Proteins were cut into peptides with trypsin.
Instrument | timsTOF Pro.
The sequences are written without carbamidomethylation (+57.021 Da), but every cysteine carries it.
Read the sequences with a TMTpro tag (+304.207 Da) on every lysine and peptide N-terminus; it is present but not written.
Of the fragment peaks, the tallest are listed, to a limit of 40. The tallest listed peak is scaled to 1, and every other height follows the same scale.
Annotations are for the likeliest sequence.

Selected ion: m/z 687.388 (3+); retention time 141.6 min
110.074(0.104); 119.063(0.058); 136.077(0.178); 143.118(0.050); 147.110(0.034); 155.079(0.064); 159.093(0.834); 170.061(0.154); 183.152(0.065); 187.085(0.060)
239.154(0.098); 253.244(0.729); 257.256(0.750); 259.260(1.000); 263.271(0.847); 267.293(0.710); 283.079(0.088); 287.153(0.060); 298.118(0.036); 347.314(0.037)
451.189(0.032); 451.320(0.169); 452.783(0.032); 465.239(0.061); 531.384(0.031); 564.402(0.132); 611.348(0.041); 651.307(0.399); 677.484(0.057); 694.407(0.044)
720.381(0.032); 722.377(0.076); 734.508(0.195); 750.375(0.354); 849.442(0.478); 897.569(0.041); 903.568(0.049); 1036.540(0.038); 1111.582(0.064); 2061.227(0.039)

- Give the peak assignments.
  y1 +K (451.320) | y2 +L (564.402) | y3 +L (677.484) | y4 +G (734.508) | y5 +Y (897.569) | b1 +C (465.239) | b3 +AD (651.307) | b4 +V (750.375) | b5 +V (849.442) | a4 (722.377) | imm Y (136.077) | imm W (159.093)

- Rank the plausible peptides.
  CADVVWQYGLLK
Assignment confidence: 0.99

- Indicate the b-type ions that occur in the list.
  b1, b3, b4 and b5.

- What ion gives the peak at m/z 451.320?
  You are looking at y1 at m/z 451.320, which corresponds to the last residue (K), charge 1+.

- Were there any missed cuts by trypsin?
  No missed sites.

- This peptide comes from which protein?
  Glutathione S-transferase LANCL1 (I79_005333, G3H4X0), residues 279 to 290 (not unique: other genes encoding it, 1).